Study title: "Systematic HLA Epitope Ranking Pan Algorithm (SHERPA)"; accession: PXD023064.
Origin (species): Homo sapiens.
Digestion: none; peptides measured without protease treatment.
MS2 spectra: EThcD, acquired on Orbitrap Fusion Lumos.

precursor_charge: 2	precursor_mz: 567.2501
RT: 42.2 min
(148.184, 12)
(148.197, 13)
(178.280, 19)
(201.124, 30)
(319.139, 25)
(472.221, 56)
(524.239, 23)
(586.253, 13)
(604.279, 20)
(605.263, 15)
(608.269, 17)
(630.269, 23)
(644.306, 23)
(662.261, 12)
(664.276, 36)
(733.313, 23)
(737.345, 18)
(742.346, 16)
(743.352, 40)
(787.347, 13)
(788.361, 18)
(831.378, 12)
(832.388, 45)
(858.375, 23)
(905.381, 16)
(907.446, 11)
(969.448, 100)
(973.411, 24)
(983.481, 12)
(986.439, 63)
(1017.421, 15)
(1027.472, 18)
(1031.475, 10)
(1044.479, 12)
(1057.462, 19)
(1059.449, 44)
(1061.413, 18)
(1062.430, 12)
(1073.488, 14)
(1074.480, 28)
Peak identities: 201.124: a2; 319.139: y2; 664.276: z5+H; 733.313: c6; 831.378: c7-H; 832.388: c7; 905.381: y7; 969.448: c8
Ranking: {"DIPETC(cam)VHY": 0.98}
Chemical formula: C49H72N12O17S; Monoisotopic mass: 1132.4859 Da; Explained intensity: 30%; Cleavages seen: 4 of 8; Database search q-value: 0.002; Protein: Nucleolar protein 6 (NOL6, Q9H6R4); Position in protein: 628-636